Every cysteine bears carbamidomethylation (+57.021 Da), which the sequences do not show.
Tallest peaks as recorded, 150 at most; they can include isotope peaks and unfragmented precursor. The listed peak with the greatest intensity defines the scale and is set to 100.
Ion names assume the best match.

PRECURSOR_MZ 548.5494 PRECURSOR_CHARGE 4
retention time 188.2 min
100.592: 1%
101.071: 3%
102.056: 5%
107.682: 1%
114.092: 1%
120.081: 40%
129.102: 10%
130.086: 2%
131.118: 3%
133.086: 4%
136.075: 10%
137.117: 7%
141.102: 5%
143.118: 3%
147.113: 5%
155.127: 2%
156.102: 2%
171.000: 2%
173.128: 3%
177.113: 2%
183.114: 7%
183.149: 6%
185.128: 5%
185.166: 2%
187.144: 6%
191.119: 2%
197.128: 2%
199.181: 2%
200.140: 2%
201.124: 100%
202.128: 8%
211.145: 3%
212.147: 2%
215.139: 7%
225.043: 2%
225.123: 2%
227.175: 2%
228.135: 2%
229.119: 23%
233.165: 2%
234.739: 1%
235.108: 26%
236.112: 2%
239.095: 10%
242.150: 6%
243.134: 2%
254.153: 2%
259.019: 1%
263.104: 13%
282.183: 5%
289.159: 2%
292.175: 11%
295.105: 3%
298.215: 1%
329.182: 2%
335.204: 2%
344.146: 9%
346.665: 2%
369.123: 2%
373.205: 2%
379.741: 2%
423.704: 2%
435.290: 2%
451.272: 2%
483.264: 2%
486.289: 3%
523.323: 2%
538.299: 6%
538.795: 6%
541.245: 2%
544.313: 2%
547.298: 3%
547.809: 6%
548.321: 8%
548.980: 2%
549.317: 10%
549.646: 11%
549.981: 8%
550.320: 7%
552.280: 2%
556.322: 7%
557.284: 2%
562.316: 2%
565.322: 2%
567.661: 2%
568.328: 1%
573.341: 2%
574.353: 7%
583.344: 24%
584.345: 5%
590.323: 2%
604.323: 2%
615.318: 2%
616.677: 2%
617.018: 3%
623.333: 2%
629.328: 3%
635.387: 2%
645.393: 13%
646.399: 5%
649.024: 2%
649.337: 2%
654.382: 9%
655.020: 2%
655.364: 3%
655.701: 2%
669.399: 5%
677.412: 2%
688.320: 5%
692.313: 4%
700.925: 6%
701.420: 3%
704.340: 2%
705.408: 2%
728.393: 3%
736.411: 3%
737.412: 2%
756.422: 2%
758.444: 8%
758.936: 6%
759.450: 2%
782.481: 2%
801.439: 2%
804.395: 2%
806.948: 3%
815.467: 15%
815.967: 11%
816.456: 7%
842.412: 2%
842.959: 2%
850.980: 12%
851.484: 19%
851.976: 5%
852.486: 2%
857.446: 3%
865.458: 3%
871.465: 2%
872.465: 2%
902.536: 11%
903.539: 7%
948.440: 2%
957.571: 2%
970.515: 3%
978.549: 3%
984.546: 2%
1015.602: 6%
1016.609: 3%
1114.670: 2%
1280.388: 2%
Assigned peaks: 147.113 = y1 +K, 574.353 = y5, 645.393 = y6 +A, 379.741 = y7^2+ +I, 902.536 = y9 +GS, 1015.602 = y10 +L, 1114.670 = y11 +V, 700.925 = y14^2+ +ASK, 758.444 = y15^2+ +D, 815.467 = y16^2+ +N, 850.980 = y17^2+ +A, 567.661 = y17^3+, 616.677 = y18^3+ +F, 655.020 = y19^3+ +D, 229.119 = b2 +DL, 344.146 = b3 +D, 129.102 = y1-H2O, 130.086 = y1-NH3, 806.948 = y16-NH3^2+, 201.124 = a2, 185.128 = internal IA, 215.139 = internal LE-CO, 225.123 = internal LE-H2O, 235.108 = internal DF-CO, 242.150 = internal IAG, 243.134 = internal LE, 263.104 = internal DF, 329.182 = internal GSIA, 102.056 = immonium E, 120.081 = immonium F, 202.128 = a2 iso1, 236.112 = internal DF-CO iso1, 617.018 = y18^3+ iso1, 646.399 = y6 iso1, 815.967 = y16^2+ iso1, 851.484 = y17^2+ iso1, 903.539 = y9 iso1, 1016.609 = y10 iso1
Assignment: DLDFANDASKVLGSIAGKLEK [0.99]
Modifications: none; Calculated mass: 2190.1532 Da; Matched intensity: 52%; Measured neutral mass: 2190.168 Da

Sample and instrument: The sample derives from Homo sapiens. Sample details: material: prostate tissue, FFPE radical prostatectomy; extract: whole cell protein extract, FASP digest; method: super-SILAC spike-in, SAX fractionation, Q Exactive. Protein cleavage by trypsin. Method used for fragmentation: HCD.